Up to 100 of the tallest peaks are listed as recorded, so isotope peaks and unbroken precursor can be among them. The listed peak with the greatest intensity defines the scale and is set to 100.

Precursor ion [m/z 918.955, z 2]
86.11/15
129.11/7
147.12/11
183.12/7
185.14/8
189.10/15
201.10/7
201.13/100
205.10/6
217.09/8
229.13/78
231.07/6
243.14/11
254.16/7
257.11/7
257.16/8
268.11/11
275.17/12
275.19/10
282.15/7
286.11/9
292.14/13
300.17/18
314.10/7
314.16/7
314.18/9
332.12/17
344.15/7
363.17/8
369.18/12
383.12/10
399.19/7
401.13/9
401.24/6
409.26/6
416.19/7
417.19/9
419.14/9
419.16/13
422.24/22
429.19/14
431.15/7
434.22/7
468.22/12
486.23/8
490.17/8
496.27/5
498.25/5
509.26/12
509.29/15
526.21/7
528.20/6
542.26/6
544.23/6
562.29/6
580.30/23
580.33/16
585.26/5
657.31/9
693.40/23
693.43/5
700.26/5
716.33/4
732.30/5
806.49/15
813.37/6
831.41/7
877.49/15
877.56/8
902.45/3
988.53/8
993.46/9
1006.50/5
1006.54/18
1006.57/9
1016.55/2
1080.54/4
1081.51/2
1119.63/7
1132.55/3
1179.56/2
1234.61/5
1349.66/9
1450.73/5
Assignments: y(3) +GAK 275.17 | y(4) +F 422.24 | y(5) +S 509.26 | y(6) +A 580.30 | y(7) +I 693.40 | y(8) +L 806.49 | y(9) +A 877.49 | y(10) +E 1006.54 | y(11) +I 1119.63 | y(12) +D 1234.61 | y(13) +D 1349.66 | y(14) +T 1450.73 | b(8) 831.41 | y(3)-18 257.16 | y(6)-18 562.29 | y(10)-18 988.53 | b(3)-18 282.15 | b(4)-18 369.18 | b(6)-18 585.26 | b(7)-18 700.26 | b(8)-18 813.37 | a(2) 201.13 | internal-DDI 344.15 | internal-STDD 419.14 | internal-DIEA 429.19
Candidate: DLASTDDIEALIASFGAK - very strong
Modifications: none; Bond coverage: 12 of 17; Taxon: Helicobacter pylori; Precursor neutral mass: 1835.895 Da; Residues whose order the peaks leave open: D1-S4, G16-K18

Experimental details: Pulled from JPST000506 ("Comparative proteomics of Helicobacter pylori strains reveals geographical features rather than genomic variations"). The peptides result from digestion with trypsin.